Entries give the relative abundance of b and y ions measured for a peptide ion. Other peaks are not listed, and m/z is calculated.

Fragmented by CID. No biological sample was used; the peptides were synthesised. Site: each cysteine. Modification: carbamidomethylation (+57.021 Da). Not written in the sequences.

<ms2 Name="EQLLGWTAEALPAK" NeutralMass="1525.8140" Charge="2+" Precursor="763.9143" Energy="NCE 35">
<Mz>218.15 258.11 315.20 350.21 371.19 428.29 484.28 493.77 499.32 541.30 628.37 635.36 699.39 699.40 727.38 800.45 828.43 899.46 986.53 1028.50 1043.55 1099.54 1156.64 1212.63 1269.72 1309.68 1380.72</Mz>
<intensity>0.6 4.5 56.2 0.1 10.2 26.6 7.4 0.4 11.0 5.0 16.2 8.1 23.2 23.2 14.1 80.6 6.4 3.4 30.6 3.8 100.0 18.0 27.2 44.8 15.9 0.3 2.4</intensity>
<ion>"y2" "b2" "y3" "y7^2" "b3" "y4" "b4" "y9^2" "y5" "b5" "y6" "y12^2" "y13^2" "y7" "b6" "y8" "b7" "b8" "y9" "b9" "y10" "b10" "y11" "b11" "y12" "b12" "b13"</ion>
</ms2>

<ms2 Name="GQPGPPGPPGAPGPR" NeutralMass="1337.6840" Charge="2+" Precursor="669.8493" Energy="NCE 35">
<Mz>272.17 283.14 326.18 329.19 340.16 374.71 403.22 426.25 437.21 451.75 497.28 500.27 528.78 534.27 554.30 577.31 591.29 641.34 651.36 688.34 748.41 785.39 805.43 842.42 902.48 913.45 999.54 1010.51 1056.56 1067.53 1153.61 1164.58</Mz>
<intensity>0.1 0.1 0.1 0.1 0.9 0.1 0.1 1.8 0.2 0.1 0.1 11.6 0.5 0.1 0.1 100.0 0.6 0.3 5.8 0.1 1.4 0.1 0.4 0.1 1.1 1.0 1.4 0.1 0.4 0.1 1.8 0.1</intensity>
<ion>"y2" "b3" "y7^2" "y3" "b4" "y8^2" "y9^2" "y4" "b5" "y10^2" "y5" "y11^2" "y12^2" "b6" "y6" "y13^2" "b7" "y14^2" "y7" "b8" "y8" "b9" "y9" "b10" "y10" "b11" "y11" "b12" "y12" "b13" "y13" "b14"</ion>
</ms2>

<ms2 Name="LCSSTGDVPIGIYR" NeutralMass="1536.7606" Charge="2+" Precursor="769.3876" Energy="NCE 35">
<Mz>274.12 338.18 361.15 409.25 448.19 451.27 466.76 495.27 508.29 549.23 589.31 606.26 621.37 632.83 712.85 718.42 721.28 817.49 820.35 917.40 932.52 989.54 1030.49 1087.51 1090.59 1177.62 1200.59 1264.65 1363.66 1424.68</Mz>
<intensity>5.9 19.8 2.6 0.3 1.1 2.0 0.1 0.5 13.3 2.5 0.4 1.6 1.8 1.0 2.7 100.0 7.0 15.5 25.7 0.9 7.2 23.0 7.5 1.5 9.9 8.5 20.7 24.5 2.9 0.1</intensity>
<ion>"b2" "y2" "b3" "y7^2" "b4" "y3" "y8^2" "y9^2" "y4" "b5" "y11^2" "b6" "y5" "y12^2" "y13^2" "y6" "b7" "y7" "b8" "b9" "y8" "y9" "b10" "b11" "y10" "y11" "b12" "y12" "b13" "y13"</ion>
</ms2>

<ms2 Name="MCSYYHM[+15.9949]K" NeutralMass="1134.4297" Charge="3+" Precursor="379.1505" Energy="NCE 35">
<Mz>147.11 216.11 292.08 294.15 297.64 421.65 422.69 431.21 495.17 502.70 542.17 594.27 705.24 757.33 842.30 844.37</Mz>
<intensity>0.4 1.1 8.5 3.6 1.4 2.6 51.3 6.4 5.4 100.0 2.0 4.8 0.3 1.6 0.1 0.3</intensity>
<ion>"y1" "y3^2" "b2" "y2" "y4^2" "b6^2" "y6^2" "y3" "b7^2" "y7^2" "b4" "y4" "b5" "y5" "b6" "y6"</ion>
</ms2>

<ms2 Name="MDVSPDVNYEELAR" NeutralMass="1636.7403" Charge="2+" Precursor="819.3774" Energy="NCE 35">
<Mz>246.16 247.07 346.14 359.24 433.18 488.28 497.25 530.23 554.77 603.29 617.33 645.25 646.81 696.34 744.32 753.86 780.39 858.37 894.43 993.50 1021.43 1108.53 1150.47 1205.58 1279.51 1292.61 1391.68 1392.60 1463.64 1506.71</Mz>
<intensity>0.6 3.6 7.1 1.5 17.2 4.1 0.1 1.1 0.4 32.3 6.9 2.2 28.2 11.9 9.6 3.2 8.5 2.0 25.5 6.0 3.1 5.4 2.6 100.0 1.7 27.2 3.0 3.7 2.4 0.7</intensity>
<ion>"y2" "b2" "b3" "y3" "b4" "y4" "y8^2" "b5" "y9^2" "y10^2" "y5" "b6" "y11^2" "y12^2" "b7" "y13^2" "y6" "b8" "y7" "y8" "b9" "y9" "b10" "y10" "b11" "y11" "y12" "b12" "b13" "y13"</ion>
</ms2>

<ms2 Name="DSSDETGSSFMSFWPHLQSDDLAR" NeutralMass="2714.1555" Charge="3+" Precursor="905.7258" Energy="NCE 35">
<Mz>338.67 359.24 405.13 459.24 474.27 527.77 534.17 576.29 589.29 635.22 669.33 676.33 692.24 742.87 779.27 786.38 804.38 851.90 866.30 917.47 925.44 968.95 1012.47 1013.37 1020.43 1040.98 1054.53 1063.94 1091.50 1144.41 1151.58 1156.03 1213.54 1231.44 1257.06 1300.57 1337.66 1378.51 1484.73 1564.59 1571.76 1661.64 1702.80</Mz>
<intensity>0.8 2.2 3.4 1.4 3.0 20.7 9.1 28.8 1.7 10.3 57.0 7.0 4.8 26.0 7.8 55.3 7.7 46.4 8.6 8.2 35.2 27.4 34.4 13.2 3.0 100.0 2.6 1.2 90.2 11.1 10.9 24.3 16.7 4.6 4.2 1.5 1.9 8.7 0.3 4.5 0.6 0.2 0.4</intensity>
<ion>"y6^2" "y3" "b4" "y8^2" "y4" "y9^2" "b5" "y10^2" "y5" "b6" "y11^2" "y6" "b7" "y12^2" "b8" "y13^2" "y7" "y14^2" "b9" "y8" "y15^2" "y16^2" "y17^2" "b10" "b18^2" "y18^2" "y9" "b19^2" "y19^2" "b11" "y10" "y20^2" "y21^2" "b12" "y22^2" "y23^2" "y11" "b13" "y12" "b14" "y13" "b15" "y14"</ion>
</ms2>

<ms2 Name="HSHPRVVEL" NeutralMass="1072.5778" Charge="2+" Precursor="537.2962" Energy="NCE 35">
<Mz>225.10 261.14 308.16 308.19 356.72 357.69 360.21 362.16 407.23 425.25 459.21 459.28 468.77 471.75 615.31 615.38 712.44 714.38 813.45 849.49 936.53 942.49</Mz>
<intensity>54.7 1.6 2.0 2.0 1.0 1.7 1.3 6.0 18.8 13.1 3.9 3.9 35.4 100.0 4.0 4.0 81.8 3.4 10.4 88.8 16.1 2.9</intensity>
<ion>"b2" "y2" "b5^2" "y5^2" "y6^2" "b6^2" "y3" "b3" "b7^2" "y7^2" "b4" "y4" "y8^2" "b8^2" "b5" "y5" "y6" "b6" "b7" "y7" "y8" "b8"</ion>
</ms2>

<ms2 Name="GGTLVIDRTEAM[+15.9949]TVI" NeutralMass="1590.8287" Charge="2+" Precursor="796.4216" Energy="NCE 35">
<Mz>231.17 329.18 332.22 428.25 457.26 479.25 521.78 526.26 541.33 550.29 557.30 630.82 632.33 656.36 679.33 681.34 688.88 730.87 767.91 780.38 812.46 913.51 936.48 1042.55 1051.51 1113.59 1164.59 1260.63 1263.66 1361.67</Mz>
<intensity>0.2 0.1 0.5 0.4 0.1 0.4 0.2 0.2 0.5 1.0 0.1 4.7 0.1 0.6 0.4 32.5 0.1 100.0 1.2 0.3 0.5 0.9 0.2 3.0 0.3 2.4 0.4 2.6 0.1 0.5</intensity>
<ion>"y2" "b4" "y3" "b5" "b9^2" "y4" "b10^2" "y9^2" "b6" "y5" "b11^2" "b12^2" "y11^2" "b7" "y6" "b13^2" "y12^2" "b14^2" "y14^2" "y7" "b8" "b9" "y8" "b10" "y9" "b11" "y10" "b12" "y11" "b13"</ion>
</ms2>

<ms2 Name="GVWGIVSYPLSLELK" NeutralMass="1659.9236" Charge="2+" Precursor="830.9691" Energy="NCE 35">
<Mz>260.20 343.18 389.24 400.20 400.25 502.32 513.28 525.30 589.36 612.35 631.37 659.88 699.38 702.44 752.92 799.49 802.46 862.45 959.50 962.56 1049.59 1072.58 1148.66 1159.61 1261.74 1272.70 1318.76 1401.74 1504.84 1514.83</Mz>
<intensity>2.7 3.0 9.6 14.9 14.9 4.0 29.8 2.5 8.1 32.2 2.7 3.1 34.4 7.9 27.1 100.0 24.1 16.9 2.2 57.9 82.3 4.3 67.3 4.6 5.3 15.5 8.7 8.1 0.6 4.9</intensity>
<ion>"y2" "b3" "y3" "b4" "y7^2" "y4" "b5" "y9^2" "y5" "b6" "y11^2" "y12^2" "b7" "y6" "y13^2" "y7" "y14^2" "b8" "b9" "y8" "y9" "b10" "y10" "b11" "y11" "b12" "y12" "b13" "y13" "b14"</ion>
</ms2>

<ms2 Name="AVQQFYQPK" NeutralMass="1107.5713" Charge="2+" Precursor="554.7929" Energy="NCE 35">
<Mz>171.11 244.17 268.15 299.17 341.68 372.22 427.23 469.74 519.27 535.29 574.30 682.36 737.36 810.41 865.42 938.47 962.47</Mz>
<intensity>4.8 37.2 0.1 13.9 0.9 33.9 7.8 100.0 4.4 46.8 25.9 33.5 27.9 40.9 42.3 20.6 1.1</intensity>
<ion>"b2" "y2" "y4^2" "b3" "y5^2" "y3" "b4" "y7^2" "y8^2" "y4" "b5" "y5" "b6" "y6" "b7" "y7" "b8"</ion>
</ms2>

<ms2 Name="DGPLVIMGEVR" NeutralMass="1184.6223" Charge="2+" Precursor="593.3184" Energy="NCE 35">
<Mz>173.06 175.12 270.11 274.19 296.15 383.19 402.23 403.23 460.25 482.26 507.29 535.80 595.34 704.38 726.39 783.41 803.44 912.45 916.53 1011.52 1013.58 1070.60</Mz>
<intensity>0.1 2.4 4.0 11.6 0.2 9.6 0.4 5.1 32.5 55.7 15.8 9.4 0.1 100.0 21.2 4.7 21.4 3.6 1.6 3.5 0.5 0.1</intensity>
<ion>"b2" "y1" "b3" "y2" "y5^2" "b4" "y7^2" "y3" "y4" "b5" "y9^2" "y10^2" "b6" "y6" "b7" "b8" "y7" "b9" "y8" "b10" "y9" "y10"</ion>
</ms2>